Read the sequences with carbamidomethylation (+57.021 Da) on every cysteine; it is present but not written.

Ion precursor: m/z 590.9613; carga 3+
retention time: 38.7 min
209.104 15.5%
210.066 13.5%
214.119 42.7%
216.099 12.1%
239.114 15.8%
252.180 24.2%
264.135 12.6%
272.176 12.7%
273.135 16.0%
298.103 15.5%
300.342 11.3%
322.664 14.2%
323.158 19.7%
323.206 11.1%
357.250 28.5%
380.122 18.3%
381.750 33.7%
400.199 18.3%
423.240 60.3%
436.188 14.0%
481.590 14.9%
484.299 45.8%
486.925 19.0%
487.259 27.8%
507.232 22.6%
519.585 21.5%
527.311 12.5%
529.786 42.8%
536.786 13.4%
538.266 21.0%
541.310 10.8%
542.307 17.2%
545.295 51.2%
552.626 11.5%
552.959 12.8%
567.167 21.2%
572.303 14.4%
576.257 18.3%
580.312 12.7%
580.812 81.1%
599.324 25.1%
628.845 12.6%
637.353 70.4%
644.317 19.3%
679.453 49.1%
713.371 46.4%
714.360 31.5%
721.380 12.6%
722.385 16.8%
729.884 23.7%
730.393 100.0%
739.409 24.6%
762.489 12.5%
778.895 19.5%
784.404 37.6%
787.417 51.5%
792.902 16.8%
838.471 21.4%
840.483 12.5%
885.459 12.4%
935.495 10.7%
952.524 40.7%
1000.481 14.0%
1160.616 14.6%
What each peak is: y3+ at 423.240, y4+ at 538.266, b2+ at 214.119, b3+ at 400.199, b6+ at 721.380, y6-H3PO4+ at 739.409, y7-H3PO4+ at 838.471, y8-H3PO4+ at 952.524, y9-H3PO4++ at 545.295, y10-H3PO4+ at 1160.616, y10-H3PO4++ at 580.812, y11-H3PO4++ at 637.353, y12-H3PO4++ at 730.393, y13-H3PO4++ at 787.417
Proposed peptides:
#1 VNWLAHNVS(+79.97)K(+4.03)DNR(+6.02)Q 0.99
Modified residues: phosphorylation on S9, a SILAC label on K10 and a heavy SILAC label on R13 | Molecular formula: C66[13C]6H110[2H]4N25O25P | Monoisotopic mass: 1769.8608 Da | Error: +0.7 ppm | Share of listed intensity explained: 38% | Bond coverage: 5 of 13 | Source protein: Phosphatidylinositol 4,5-bisphosphate 3-kinase catalytic subunit delta isoform (PIK3CD, O00329) | Protein positions: 1031-1044

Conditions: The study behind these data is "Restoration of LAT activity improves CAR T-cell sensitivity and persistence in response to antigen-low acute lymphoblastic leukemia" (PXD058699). Organism of origin: Homo sapiens. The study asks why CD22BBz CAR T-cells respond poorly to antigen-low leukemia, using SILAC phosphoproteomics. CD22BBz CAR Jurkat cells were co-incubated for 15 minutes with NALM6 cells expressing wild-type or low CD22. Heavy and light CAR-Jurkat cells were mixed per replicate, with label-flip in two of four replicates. Recorded for this sample: strain: Jurkat (CD22BBz CAR clone) co-incubated with NALM6; material: cells; time: 15 min co-incubation; extract: phosphopeptides (TiO2 and Fe-NTA enrichment); fraction: high pH fraction 6. The protein sample was treated with trypsin for digestion. MS instrument: Q Exactive HF-X | fragmentation: HCD.